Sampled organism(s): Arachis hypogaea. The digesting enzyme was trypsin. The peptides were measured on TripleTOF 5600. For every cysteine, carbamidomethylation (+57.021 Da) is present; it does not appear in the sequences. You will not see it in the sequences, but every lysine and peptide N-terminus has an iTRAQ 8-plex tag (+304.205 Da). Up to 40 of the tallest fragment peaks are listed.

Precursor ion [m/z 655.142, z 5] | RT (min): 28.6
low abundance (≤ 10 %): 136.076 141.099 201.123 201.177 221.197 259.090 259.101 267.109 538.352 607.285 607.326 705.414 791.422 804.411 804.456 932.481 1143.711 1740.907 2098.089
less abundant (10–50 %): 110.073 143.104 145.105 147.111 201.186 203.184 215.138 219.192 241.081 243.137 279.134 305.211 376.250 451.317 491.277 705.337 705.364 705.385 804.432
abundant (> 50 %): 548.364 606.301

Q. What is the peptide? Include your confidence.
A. GEDVVQEIEEVDTDEHYKPK - 0.99

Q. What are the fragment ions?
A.
mz,ion
606.301,b3
548.364,y2
705.364,b4
451.317,y1
305.211,cleaved tag
804.432,b5
110.073,imm(H)
241.081,internal-EE-H2O
491.277,b2
136.076,imm(Y)
932.481,b6
804.456,y8-H2O++
1740.907,y9
2098.089,y12
259.090,internal-EE
705.414,y6++
1143.711,y4

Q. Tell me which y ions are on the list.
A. y1, y2, y4, y6, y9 and y12.